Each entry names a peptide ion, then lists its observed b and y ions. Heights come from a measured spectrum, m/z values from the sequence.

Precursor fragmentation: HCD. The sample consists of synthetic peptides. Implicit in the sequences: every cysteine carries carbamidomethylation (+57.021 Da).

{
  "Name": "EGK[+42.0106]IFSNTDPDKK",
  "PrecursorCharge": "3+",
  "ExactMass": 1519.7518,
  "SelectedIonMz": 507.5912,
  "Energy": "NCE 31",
  "peakList": [[147.11, 15.0, "y1"], [244.15, 16.0, "y4++"], [275.21, 48.0, "y2"], [352.18, 4.0, "y6++"], [357.18, 26.0, "b3"], [409.21, 12.0, "y7++"], [452.72, 27.0, "y8++"], [470.26, 10.0, "b4"], [487.29, 100.0, "y4"], [517.74, 16.0, "b9++"], [526.26, 54.0, "y9++"], [582.80, 27.0, "y10++"], [602.31, 20.0, "y5"], [667.85, 3.0, "y11++"], [703.36, 34.0, "y6"], [704.36, 30.0, "b6"], [817.41, 25.0, "y7"], [818.40, 3.0, "b7"], [904.44, 47.0, "y8"], [1051.51, 14.0, "y9"]]
}

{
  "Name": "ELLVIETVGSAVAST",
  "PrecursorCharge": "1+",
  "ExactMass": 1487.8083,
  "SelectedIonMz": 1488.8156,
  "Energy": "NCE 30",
  "peakList": [[243.13, 29.0, "b2"], [356.22, 72.0, "b3"], [455.29, 100.0, "b4"], [568.37, 42.0, "b5"], [697.41, 25.0, "b6"], [798.46, 24.0, "b7"], [897.53, 23.0, "b8"], [954.55, 23.0, "b9"]]
}

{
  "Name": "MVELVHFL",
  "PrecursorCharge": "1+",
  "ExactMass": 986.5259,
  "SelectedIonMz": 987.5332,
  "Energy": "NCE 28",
  "peakList": [[231.12, 6.0, "b2"], [279.17, 5.0, "y2"], [360.16, 28.0, "b3"], [416.23, 100.0, "y3"], [473.24, 45.0, "b4"], [515.30, 15.0, "y4"], [572.31, 20.0, "b5"], [628.38, 6.0, "y5"], [709.37, 68.0, "b6"], [856.44, 56.0, "b7"]]
}

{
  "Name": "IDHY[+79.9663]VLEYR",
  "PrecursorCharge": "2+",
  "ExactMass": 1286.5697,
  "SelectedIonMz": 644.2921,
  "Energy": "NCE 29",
  "peakList": [[175.12, 11.0, "y1"], [229.12, 2.0, "b2"], [338.18, 35.0, "y2"], [366.18, 13.0, "b3"], [467.22, 10.0, "y3"], [530.24, 100.0, "y7++"], [580.31, 9.0, "y4"], [587.75, 58.0, "y8++"], [609.21, 10.0, "b4"], [679.38, 18.0, "y5"], [708.28, 9.0, "b5"], [821.36, 8.0, "b6"], [922.41, 34.0, "y6"], [950.40, 15.0, "b7"], [1059.47, 7.0, "y7"], [1113.47, 2.0, "b8"], [1174.49, 3.0, "y8"]]
}

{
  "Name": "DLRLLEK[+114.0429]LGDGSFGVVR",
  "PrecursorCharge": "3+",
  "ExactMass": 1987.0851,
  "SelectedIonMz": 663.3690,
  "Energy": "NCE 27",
  "peakList": [[175.12, 5.0, "y1"], [229.12, 3.0, "b2"], [274.19, 4.0, "y2"], [385.22, 7.0, "b3"], [430.28, 10.0, "y4"], [491.79, 19.0, "b7++"], [498.30, 8.0, "b4"], [503.77, 4.0, "y10++"], [548.33, 24.0, "b8++"], [576.84, 7.0, "b9++"], [577.35, 23.0, "y5"], [611.39, 22.0, "b5"], [624.84, 12.0, "y11++"], [634.35, 18.0, "b10++"], [662.86, 20.0, "b11++"], [664.38, 11.0, "y6"], [689.36, 3.0, "y12++"], [706.38, 6.0, "b12++"], [721.40, 39.0, "y7"], [740.43, 40.0, "b6"], [779.91, 3.0, "b13++"], [836.43, 33.0, "y8"], [857.96, 2.0, "b15++"], [880.49, 2.0, "y15++"], [893.45, 100.0, "y9"], [982.57, 15.0, "b7"], [1006.53, 17.0, "y10"], [1095.65, 3.0, "b8"]]
}

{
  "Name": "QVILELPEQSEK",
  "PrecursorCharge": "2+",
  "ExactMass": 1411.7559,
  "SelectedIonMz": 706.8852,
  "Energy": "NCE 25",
  "peakList": [[147.11, 4.0, "y1"], [228.13, 44.0, "b2"], [276.16, 2.0, "y2"], [341.22, 25.0, "b3"], [359.17, 1.0, "y6++"], [363.19, 7.0, "y3"], [415.72, 1.0, "y7++"], [454.30, 7.0, "b4"], [491.25, 5.0, "y4"], [536.78, 3.0, "y9++"], [583.34, 13.0, "b5"], [593.32, 2.0, "y10++"], [620.29, 2.0, "y5"], [696.43, 8.0, "b6"], [717.34, 100.0, "y6"], [830.43, 50.0, "y7"], [959.47, 49.0, "y8"], [1050.58, 1.0, "b9"], [1072.55, 48.0, "y9"], [1185.64, 57.0, "y10"], [1284.70, 2.0, "y11"]]
}

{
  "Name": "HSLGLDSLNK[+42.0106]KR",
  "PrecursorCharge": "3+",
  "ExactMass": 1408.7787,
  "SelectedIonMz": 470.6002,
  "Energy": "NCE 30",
  "peakList": [[175.12, 17.0, "y1"], [225.10, 38.0, "b2"], [237.16, 3.0, "y3++"], [294.18, 18.0, "y4++"], [303.21, 18.0, "y2"], [312.16, 2.0, "b6++"], [338.18, 5.0, "b3"], [350.73, 12.0, "y5++"], [355.68, 3.0, "b7++"], [394.24, 54.0, "y6++"], [395.20, 18.0, "b4"], [451.76, 14.0, "y7++"], [473.32, 30.0, "y3"], [508.29, 26.0, "b5"], [536.81, 35.0, "y9++"], [587.36, 100.0, "y4"], [593.35, 34.0, "y10++"], [623.31, 38.0, "b6"], [636.87, 45.0, "y11++"], [700.45, 19.0, "y5"], [710.35, 30.0, "b7"], [787.48, 21.0, "y6"], [823.43, 3.0, "b8"], [902.51, 20.0, "y7"], [937.47, 2.0, "b9"], [1015.59, 2.0, "y8"], [1072.61, 11.0, "y9"]]
}

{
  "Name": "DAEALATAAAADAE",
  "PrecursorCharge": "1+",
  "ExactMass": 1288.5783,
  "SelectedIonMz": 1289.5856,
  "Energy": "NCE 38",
  "peakList": [[148.06, 4.0, "y1"], [187.07, 45.0, "b2"], [219.10, 4.0, "y2"], [316.11, 84.0, "b3"], [334.12, 1.0, "y3"], [387.15, 100.0, "b4"], [500.24, 26.0, "b5"], [571.27, 14.0, "b6"], [672.32, 5.0, "b7"], [743.36, 2.0, "b8"], [814.39, 2.0, "b9"]]
}

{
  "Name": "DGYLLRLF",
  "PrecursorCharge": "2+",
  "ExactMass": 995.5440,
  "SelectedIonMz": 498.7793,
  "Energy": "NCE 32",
  "peakList": [[166.09, 8.0, "y1"], [173.06, 5.0, "b2"], [279.17, 3.0, "y2"], [336.12, 22.0, "b3"], [435.27, 22.0, "y3"], [449.20, 2.0, "b4"], [548.36, 83.0, "y4"], [661.44, 100.0, "y5"], [718.39, 7.0, "b6"], [824.50, 12.0, "y6"], [831.47, 2.0, "b7"], [881.52, 2.0, "y7"]]
}

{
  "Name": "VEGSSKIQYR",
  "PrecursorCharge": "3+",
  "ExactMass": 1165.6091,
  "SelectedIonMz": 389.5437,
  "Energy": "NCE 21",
  "peakList": [[229.12, 14.0, "b2"], [338.18, 1.0, "y2"], [354.21, 2.0, "y5++"], [397.73, 4.0, "y6++"], [441.25, 4.0, "y7++"], [466.24, 5.0, "y3"], [469.76, 100.0, "y8++"], [534.28, 56.0, "y9++"], [579.32, 6.0, "y4"], [794.45, 1.0, "y6"]]
}

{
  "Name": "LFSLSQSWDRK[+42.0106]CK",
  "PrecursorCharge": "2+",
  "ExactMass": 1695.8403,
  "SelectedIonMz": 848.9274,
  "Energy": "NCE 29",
  "peakList": [[147.11, 79.0, "y1"], [261.16, 98.0, "b2"], [307.14, 47.0, "y2"], [348.19, 100.0, "b3"], [477.25, 16.0, "y3"], [618.79, 15.0, "y9++"], [633.35, 97.0, "y4"], [676.37, 84.0, "b6"], [718.85, 53.0, "y11++"], [748.38, 56.0, "y5"], [934.46, 21.0, "y6"], [1021.49, 63.0, "y7"], [1149.55, 24.0, "y8"], [1220.61, 18.0, "b10"], [1236.58, 60.0, "y9"], [1436.70, 17.0, "y11"]]
}

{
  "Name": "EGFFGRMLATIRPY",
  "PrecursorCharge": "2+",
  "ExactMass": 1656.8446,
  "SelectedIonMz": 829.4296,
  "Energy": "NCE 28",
  "peakList": [[182.08, 5.0, "y1"], [279.13, 26.0, "y2"], [334.14, 4.0, "b3"], [435.24, 6.0, "y3"], [548.32, 3.0, "y4"], [649.37, 7.0, "y5"], [690.37, 100.0, "b12++"], [694.33, 7.0, "b6"], [720.40, 9.0, "y6"], [738.89, 9.0, "b13++"], [764.91, 90.0, "y13++"], [833.49, 6.0, "y7"], [964.53, 9.0, "y8"], [1110.54, 4.0, "b10"], [1223.62, 4.0, "b11"]]
}